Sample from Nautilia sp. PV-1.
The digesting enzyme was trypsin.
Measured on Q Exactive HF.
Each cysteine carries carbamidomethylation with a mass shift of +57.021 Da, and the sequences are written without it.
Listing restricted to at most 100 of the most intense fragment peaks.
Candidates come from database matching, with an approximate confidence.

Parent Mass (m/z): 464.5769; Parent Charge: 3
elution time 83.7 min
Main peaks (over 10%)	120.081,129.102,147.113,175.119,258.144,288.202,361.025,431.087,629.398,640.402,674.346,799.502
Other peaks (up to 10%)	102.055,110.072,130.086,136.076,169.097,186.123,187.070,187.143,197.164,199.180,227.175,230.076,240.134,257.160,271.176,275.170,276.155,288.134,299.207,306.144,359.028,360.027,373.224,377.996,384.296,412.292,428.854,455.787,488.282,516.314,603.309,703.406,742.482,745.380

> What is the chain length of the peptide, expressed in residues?
Its length is 13 residues.

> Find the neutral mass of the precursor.
1390.709 Da, found by subtracting 1.00728 from the m/z and multiplying the difference by 3.

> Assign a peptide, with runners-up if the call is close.
FGTLVEAADNVQK [99%]

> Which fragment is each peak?
m/z 147.113: y1
m/z 275.170: y2
m/z 488.282: y4
m/z 603.309: y5
m/z 674.346: y6
m/z 745.380: y7
m/z 306.144: b3
m/z 129.102: y1-H2O
m/z 130.086: y1-NH3
m/z 257.160: y2-H2O
m/z 258.144: y2-NH3
m/z 288.134: b3-H2O
m/z 102.055: E immonium
m/z 120.081: F immonium
Looks chimeric with: KGIIIDLR/2 at m/z 464.30, with y1 175.119, b2 186.123, y2 288.202, b3 299.207, b4 412.292, y4 516.314, y5 629.398, b6 640.402, y6 742.482, y7 799.502